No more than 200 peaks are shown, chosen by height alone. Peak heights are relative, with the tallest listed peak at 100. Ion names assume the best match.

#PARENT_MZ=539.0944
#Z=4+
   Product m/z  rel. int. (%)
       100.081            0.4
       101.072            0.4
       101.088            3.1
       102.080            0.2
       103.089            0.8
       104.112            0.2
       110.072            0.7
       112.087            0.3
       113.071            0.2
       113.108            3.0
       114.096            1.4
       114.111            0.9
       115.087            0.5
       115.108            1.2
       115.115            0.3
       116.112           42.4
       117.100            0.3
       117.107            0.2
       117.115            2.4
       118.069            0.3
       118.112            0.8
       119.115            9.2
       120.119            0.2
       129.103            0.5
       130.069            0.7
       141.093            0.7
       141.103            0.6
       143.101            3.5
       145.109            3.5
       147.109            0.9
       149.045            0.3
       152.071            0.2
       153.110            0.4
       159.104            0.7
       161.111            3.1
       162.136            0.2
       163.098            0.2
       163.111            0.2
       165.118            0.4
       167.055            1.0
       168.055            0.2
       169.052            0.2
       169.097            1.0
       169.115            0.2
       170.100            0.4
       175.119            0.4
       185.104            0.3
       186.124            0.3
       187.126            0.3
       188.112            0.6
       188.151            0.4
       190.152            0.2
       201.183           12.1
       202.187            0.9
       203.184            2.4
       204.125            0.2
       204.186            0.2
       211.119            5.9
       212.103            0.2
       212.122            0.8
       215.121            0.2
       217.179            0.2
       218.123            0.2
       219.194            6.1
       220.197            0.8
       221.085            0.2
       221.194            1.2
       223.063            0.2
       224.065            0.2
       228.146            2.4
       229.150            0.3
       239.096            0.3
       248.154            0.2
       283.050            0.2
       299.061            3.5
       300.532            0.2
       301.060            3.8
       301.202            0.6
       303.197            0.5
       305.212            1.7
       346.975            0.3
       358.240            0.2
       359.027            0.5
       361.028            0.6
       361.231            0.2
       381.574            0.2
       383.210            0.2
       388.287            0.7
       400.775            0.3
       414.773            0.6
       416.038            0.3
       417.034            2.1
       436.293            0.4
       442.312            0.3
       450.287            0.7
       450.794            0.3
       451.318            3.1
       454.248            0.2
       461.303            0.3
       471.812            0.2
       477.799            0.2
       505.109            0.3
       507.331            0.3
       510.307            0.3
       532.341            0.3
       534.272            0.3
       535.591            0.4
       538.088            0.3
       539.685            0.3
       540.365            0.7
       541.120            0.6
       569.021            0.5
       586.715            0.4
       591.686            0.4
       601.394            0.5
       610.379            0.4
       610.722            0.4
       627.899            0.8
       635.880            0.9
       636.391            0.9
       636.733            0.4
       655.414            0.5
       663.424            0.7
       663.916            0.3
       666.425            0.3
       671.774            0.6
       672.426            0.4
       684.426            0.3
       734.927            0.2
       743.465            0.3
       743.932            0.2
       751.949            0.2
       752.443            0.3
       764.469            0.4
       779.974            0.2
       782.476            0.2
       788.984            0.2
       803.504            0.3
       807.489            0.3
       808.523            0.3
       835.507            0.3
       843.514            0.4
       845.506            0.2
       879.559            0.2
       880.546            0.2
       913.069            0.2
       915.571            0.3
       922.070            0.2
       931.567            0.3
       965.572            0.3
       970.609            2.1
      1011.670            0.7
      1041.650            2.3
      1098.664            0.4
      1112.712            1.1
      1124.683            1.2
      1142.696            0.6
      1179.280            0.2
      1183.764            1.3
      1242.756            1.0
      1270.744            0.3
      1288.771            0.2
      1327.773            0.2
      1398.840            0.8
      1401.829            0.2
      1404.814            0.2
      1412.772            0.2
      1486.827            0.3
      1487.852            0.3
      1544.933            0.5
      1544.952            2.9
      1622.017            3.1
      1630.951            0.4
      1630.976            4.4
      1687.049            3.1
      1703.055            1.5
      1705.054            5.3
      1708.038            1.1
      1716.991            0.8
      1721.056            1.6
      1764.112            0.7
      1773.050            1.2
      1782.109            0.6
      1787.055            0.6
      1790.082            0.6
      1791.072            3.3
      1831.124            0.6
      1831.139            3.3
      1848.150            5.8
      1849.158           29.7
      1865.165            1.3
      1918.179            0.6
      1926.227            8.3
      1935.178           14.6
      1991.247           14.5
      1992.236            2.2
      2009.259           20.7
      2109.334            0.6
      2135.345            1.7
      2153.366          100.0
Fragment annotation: 101.072 immonium Q, 112.087 immonium R-NH3, 113.108 tag reporter, 114.111 tag reporter, 115.108 tag reporter, 115.115 tag reporter, 116.112 tag reporter, 117.107 tag reporter, 117.115 tag reporter, 118.112 tag reporter, 119.115 tag reporter, 120.119 tag reporter, 211.119 b2-NH3, 212.122 b2-NH3 M+1, 228.146 b2, 229.150 b2 M+1, 300.532 b6+++, 305.212 tag ion, 381.574 b9+++, 414.773 b5++, 442.312 y2++, 450.287 b6++, 451.318 y1, 586.715 y8+++, 627.899 y6++, 635.880 b10++, 663.424 y7++, 843.514 b11-NH3++, 970.609 b7, 1011.670 y3, 1041.650 b8, 1124.683 b9-H2O, 1142.696 b9, 1183.764 y5, 1242.756 a10, 1270.744 b10, 1703.055 b11, 1926.227 y10, 2153.366 p
Proposed sequence: ARPAK[iTRAQ8plex]AAATQK[iTRAQ8plex]K[iTRAQ8plex]
How sure: moderate, 75%
Measured neutral mass: 2152.348 Da

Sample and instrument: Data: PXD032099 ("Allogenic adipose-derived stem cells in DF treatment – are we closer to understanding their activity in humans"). Species: Homo sapiens. Conditions of this sample: material: wound scraping; clinical group: neuropathic diabetic foot ulcer. Proteins were proteolysed with trypsin. The mass spectrometer used for acquisition was Q Exactive. Processing: isotope clusters collapsed and converted to charge 1; other peaks left as measured.